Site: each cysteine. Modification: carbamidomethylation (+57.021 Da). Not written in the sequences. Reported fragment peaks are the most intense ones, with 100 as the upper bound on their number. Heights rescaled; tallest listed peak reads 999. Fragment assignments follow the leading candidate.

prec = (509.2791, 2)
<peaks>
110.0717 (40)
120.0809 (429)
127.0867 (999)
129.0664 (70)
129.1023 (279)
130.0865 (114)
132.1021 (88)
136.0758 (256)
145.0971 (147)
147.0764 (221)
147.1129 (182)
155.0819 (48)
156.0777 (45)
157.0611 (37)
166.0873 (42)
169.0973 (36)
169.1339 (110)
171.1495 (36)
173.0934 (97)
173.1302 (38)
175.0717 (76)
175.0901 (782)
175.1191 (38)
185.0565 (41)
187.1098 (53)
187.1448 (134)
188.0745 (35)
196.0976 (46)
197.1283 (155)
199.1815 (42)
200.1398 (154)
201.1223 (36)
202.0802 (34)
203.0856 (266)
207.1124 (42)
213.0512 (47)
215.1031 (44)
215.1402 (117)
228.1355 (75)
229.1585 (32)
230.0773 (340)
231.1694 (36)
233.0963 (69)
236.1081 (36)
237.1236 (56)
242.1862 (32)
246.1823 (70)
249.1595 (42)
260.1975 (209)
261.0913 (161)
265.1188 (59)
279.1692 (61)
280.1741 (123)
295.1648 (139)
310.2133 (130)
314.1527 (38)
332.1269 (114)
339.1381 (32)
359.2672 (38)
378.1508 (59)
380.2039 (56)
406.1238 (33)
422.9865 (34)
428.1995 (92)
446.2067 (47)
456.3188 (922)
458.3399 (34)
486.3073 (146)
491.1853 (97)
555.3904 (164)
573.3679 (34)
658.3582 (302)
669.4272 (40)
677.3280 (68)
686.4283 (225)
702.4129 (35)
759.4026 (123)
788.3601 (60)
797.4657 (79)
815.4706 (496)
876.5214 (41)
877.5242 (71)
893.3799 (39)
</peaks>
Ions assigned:
- y1-H2O, 129.1023
- y1-NH3, 130.0865
- y1, 147.1129
- a2, 175.0901
- b2, 203.0856
- y2-H2O, 242.1862
- y2, 260.1975
- PVL internal, 310.2133
- b3, 332.1269
- y3, 359.2672
- y4, 456.3188
- y5, 555.3904
- y6, 686.4283
- y7-H2O, 797.4657
- y7, 815.4706
Assignment: AMEMVPVLK, 99%
Chemical formula: C45H80N10O12S2; Error: +3.7 ppm; Intensity explained: 38%; From protein: Dimethylglycine dehydrogenase, mitochondrial (dmgdh, A0AC58IBU5); Location: 350-358; Taxon: Danio rerio; Observed mass: 1016.544 Da; Termini: one end was not made by the enzyme; Residues the ladder does not order: A1-M2

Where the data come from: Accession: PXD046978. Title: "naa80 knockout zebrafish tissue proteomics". Source species: Danio rerio. Sample conditions: material: gut; genotype: wild type. Digestion protease: trypsin. For these measurements the instrument was Orbitrap Exploris 480 and fragmentation was done by HCD.